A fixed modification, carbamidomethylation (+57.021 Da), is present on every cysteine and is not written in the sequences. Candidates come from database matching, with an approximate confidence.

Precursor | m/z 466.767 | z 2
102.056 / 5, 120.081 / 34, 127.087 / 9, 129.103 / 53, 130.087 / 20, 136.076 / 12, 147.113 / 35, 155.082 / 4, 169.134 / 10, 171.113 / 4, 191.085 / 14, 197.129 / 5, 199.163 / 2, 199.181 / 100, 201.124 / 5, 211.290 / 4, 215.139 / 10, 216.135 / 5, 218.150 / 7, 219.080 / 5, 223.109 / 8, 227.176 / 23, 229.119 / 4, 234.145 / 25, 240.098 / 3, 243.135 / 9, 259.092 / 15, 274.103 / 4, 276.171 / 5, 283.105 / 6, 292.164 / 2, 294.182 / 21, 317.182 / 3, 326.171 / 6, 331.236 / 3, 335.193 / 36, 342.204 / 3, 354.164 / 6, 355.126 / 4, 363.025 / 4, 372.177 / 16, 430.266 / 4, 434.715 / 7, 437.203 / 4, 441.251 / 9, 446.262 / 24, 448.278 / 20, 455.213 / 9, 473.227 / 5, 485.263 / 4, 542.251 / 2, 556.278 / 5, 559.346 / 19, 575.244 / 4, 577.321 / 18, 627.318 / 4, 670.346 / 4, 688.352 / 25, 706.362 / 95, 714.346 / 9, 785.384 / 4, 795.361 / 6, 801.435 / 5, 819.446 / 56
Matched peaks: 102.056 [immonium E] | 129.103 [y1-H2O] | 130.087 [y1-NH3] | 147.113 [y1] | 197.129 [internal LT-H2O] | 199.181 [a2] | 215.139 [internal LT] | 216.135 [y2-H2O] | 227.176 [b2] | 234.145 [y2] | 243.135 [internal LE] | 259.092 [internal EE] | 317.182 [y3-H2O] | 335.193 [y3] | 354.164 [internal LEE-H2O] | 372.177 [internal LEE] | 430.266 [y4-H2O] | 448.278 [y4] | 473.227 [internal EELT] | 485.263 [b4] | 577.321 [y5] | 688.352 [y6-H2O] | 706.362 [y6] | 801.435 [y7-H2O] | 819.446 [y7]
Interpretation: ILEELTSK - 0.99
PTMs: none | Elemental formula: C41H73N9O15 | Calculated monoisotopic mass: 931.5226 Da | Protein: Methyltransferase (CD630_06730, Q189L5) | Taxon: Clostridioides difficile

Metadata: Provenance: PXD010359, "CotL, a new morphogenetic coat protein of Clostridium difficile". Organism of origin: Clostridioides difficile 630. Enzyme used for proteolysis: trypsin. The measurements used Q Exactive HF as the mass spectrometer and HCD for fragmentation.